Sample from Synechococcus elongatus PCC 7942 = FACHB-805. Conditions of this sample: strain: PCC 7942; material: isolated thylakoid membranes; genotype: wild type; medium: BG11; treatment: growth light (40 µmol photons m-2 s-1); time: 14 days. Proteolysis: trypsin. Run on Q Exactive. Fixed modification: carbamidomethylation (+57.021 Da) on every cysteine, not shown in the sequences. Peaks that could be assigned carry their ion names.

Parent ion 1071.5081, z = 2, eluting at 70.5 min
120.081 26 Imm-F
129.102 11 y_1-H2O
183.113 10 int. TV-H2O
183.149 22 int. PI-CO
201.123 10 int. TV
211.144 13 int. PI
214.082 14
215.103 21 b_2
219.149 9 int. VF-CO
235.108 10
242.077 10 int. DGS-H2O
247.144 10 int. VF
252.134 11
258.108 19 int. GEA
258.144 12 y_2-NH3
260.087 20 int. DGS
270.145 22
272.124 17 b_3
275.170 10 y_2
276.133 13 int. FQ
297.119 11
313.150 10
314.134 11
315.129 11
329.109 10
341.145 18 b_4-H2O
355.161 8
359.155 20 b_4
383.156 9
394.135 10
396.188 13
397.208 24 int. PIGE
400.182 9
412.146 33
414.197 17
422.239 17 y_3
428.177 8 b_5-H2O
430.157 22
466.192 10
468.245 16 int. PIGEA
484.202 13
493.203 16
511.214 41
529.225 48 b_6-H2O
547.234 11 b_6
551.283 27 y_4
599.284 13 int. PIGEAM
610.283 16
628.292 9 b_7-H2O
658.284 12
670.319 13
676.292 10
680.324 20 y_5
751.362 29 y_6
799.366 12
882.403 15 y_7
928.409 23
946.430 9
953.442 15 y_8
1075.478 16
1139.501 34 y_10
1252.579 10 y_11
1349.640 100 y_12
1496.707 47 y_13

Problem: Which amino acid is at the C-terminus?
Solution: Lysine, symbol K.

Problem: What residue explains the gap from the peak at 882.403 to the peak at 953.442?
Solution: The distance between the peaks is 71.039, which fits the residue mass of alanine (A), 71.037.

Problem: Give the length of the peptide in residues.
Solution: Residues: 20.

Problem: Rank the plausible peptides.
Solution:
#1 VDGSSTVFPIGEAMAEEFQK (prob. 99%)

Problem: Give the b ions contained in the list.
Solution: b2, b3, b4 and b6.

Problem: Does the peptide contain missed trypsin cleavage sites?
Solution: Zero.